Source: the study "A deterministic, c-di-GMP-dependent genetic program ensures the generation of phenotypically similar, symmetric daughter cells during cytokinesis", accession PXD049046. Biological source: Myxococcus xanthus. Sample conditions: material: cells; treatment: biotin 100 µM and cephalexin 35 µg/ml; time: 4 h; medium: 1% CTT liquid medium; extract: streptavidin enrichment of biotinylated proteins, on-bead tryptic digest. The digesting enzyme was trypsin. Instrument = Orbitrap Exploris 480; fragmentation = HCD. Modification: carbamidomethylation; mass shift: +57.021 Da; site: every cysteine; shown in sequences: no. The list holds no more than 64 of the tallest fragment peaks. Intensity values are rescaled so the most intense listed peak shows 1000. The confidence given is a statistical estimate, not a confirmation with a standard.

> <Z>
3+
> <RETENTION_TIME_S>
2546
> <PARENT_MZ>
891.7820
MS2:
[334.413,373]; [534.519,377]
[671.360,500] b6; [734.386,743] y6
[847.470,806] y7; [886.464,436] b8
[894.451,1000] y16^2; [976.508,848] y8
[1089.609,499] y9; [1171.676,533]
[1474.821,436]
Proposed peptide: TDDLLLSQPDTGEQALEIAEM[Oxidation]LVR
P(correct): 0.90
Chemical formula: C113H189N29O43S | Error: +1.0 ppm | Matched intensity: 74% | Bonds covered: 6 of 23 | Order not fixed by the main ion series: T1-L6, S7-Q8, P9-A15, A19-R24